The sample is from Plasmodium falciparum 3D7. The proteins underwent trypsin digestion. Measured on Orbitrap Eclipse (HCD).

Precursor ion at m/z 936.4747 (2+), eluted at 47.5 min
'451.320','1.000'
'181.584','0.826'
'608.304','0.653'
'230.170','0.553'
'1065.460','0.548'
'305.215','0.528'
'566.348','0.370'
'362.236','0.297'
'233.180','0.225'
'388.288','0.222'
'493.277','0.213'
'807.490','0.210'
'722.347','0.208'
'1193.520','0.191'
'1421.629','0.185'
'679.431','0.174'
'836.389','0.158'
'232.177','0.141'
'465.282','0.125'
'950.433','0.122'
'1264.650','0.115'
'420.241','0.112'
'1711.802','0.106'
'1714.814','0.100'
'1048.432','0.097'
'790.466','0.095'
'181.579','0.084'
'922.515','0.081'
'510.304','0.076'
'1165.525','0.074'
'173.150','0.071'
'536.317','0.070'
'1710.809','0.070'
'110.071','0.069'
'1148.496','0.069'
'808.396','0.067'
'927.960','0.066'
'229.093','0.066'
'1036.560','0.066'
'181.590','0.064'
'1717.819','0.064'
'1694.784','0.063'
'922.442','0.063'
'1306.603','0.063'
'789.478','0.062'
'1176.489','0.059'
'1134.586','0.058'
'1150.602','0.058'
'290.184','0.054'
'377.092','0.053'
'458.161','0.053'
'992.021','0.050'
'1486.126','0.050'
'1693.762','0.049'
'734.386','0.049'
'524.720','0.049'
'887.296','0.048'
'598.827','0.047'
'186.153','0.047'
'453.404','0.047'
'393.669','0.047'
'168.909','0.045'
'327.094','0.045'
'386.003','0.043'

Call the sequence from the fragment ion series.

Precursor (2+) at m/z 936.4747: neutral mass 1870.935 Da.

With water plus a proton (19.018) as the starting point, the y ladder from the C-terminus reads:
y1 451.320: +432.302 = K(+304.21)
y2 566.348: +115.028 = D
y3 679.431: +113.083 = L/I
y4 807.490: +128.059 = Q
y5 922.515: +115.025 = D
y6 1036.560: +114.045 = N
y7 1150.602: +114.042 = N
y8 1264.650: +114.048 = N
Spacing between the final y ion and MH+: 607.29 = a gap, not read here

From the N-terminus, the b series, with one proton (1.007) as its origin:
b1 362.236: +361.229 = G with the terminal +304.21
b2 493.277: +131.041 = M
b3 608.304: +115.027 = D
b4 722.347: +114.043 = N
b5 836.389: +114.042 = N
b6 950.433: +114.044 = N
b7 1065.460: +115.027 = D
b8 1193.520: +128.060 = Q
b9 1306.603: +113.083 = L/I
b10 1421.629: +115.026 = D
From: last b ion; to: whole peptide (MH+ - H2O); difference: 432.30 = K(+304.21)

Assigned peptide (tmtpro)-GMDNNNDQLDK(tmtpro), theoretical mass 1870.934 Da. Telling L from I takes more than these masses.

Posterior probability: 0.99
Marked peaks:
internal-NN 229.09
tag ion 305.22
b(1) 362.24
y(1) 451.32
internal-DNNN 458.16
a(2) 465.28
b(2) 493.28
y(2) 566.35
b(3) 608.30
y(3) 679.43
b(4) 722.35
y(4)-H2O 789.48
y(4)-NH3 790.47
y(4) 807.49
a(5) 808.40
b(5) 836.39
a(6) 922.44
y(5) 922.52
prec-NH3²⁺ 927.96
b(6) 950.43
y(6) 1036.56
b(7)-NH3 1048.43
b(7) 1065.46
y(7) 1150.60
a(8) 1165.53
b(8)-NH3 1176.49
b(8) 1193.52
y(8) 1264.65
b(9) 1306.60
b(10) 1421.63